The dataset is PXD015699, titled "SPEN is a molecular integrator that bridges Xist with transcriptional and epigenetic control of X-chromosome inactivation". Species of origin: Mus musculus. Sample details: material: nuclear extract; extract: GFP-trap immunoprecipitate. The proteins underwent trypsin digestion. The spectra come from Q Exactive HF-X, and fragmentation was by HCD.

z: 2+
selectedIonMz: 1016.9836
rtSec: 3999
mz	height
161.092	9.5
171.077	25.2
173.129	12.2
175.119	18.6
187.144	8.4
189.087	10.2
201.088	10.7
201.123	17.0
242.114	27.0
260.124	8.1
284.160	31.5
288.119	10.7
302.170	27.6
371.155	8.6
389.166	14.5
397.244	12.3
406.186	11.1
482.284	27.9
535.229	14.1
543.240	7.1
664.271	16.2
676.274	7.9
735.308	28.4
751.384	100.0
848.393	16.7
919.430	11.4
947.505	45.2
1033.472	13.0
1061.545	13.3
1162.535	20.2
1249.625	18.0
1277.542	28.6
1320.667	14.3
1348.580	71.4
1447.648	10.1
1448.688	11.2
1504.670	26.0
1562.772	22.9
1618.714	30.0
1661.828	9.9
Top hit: SLTINGVADENALAEECQR
Certainty: 0.99
Mods: none; Chemical formula: C82H137N25O33S; Calculated mass: 2031.9531 Da; Mass error: -0.2 ppm; Explained intensity: 49%
Marked peaks: 173.129 -> a2+ | 175.119 -> y1+ | 201.088 -> AE internal | 201.123 -> b2+ | 284.160 -> b3-H2O+ | 302.170 -> b3+ | 397.244 -> b4-H2O+ | 406.186 -> y3+ | 535.229 -> y4+ | 664.271 -> y5+ | 735.308 -> y6+ | 848.393 -> y7+ | 919.430 -> y8+ | 1033.472 -> y9+ | 1277.542 -> y11+ | 1348.580 -> y12+ | 1447.648 -> y13+ | 1504.670 -> y14+ | 1618.714 -> y15+